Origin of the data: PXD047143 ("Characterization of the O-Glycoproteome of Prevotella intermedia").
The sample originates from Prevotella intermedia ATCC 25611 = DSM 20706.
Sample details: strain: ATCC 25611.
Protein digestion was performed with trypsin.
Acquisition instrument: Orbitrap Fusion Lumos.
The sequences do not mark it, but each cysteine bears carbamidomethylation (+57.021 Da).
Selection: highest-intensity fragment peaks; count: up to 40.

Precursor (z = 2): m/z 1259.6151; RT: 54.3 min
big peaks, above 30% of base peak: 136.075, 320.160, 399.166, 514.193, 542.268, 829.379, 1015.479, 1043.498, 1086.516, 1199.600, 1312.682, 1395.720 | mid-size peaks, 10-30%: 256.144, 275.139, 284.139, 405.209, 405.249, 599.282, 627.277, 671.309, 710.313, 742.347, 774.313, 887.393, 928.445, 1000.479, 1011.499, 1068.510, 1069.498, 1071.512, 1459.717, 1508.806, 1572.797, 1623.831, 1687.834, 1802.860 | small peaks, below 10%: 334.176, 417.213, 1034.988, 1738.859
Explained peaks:
136.075,imm. Y
256.144,int. PW-CO
284.139,int. PW
320.160,b(3)
334.176,int. GYL
399.166,int. PWD
405.209,y(4)
514.193,int. PWDD
542.268,y(5)
627.277,int. PWDDI
671.309,y(6)
742.347,y(7)
774.313,int. PWDDIM(ox)
829.379,y(8)
928.445,y(9)
1011.499,y(19)-CH4SO++
1015.479,y(10)
1034.988,y(19)-NH3++
1043.498,y(19)++
1068.510,y(11)-H2O
1069.498,y(11)-NH3
1086.516,y(11)
1199.600,y(12)
1312.682,y(13)
1395.720,y(14)-CH4SO
1459.717,y(14)
1508.806,y(15)-CH4SO
1572.797,y(15)
1623.831,y(16)-CH4SO
1687.834,y(16)
1738.859,y(17)-CH4SO
1802.860,y(17)
Peptide matches:
- VGYLPWDDIM(ox)LLASVSAEHNGSK (0.99)
Modifications: oxidation on M10
Molecular formula: C112H172N28O36S
Calculated mass: 2517.2210 Da
Precursor error: -2.1 ppm
Bond coverage: 16 of 22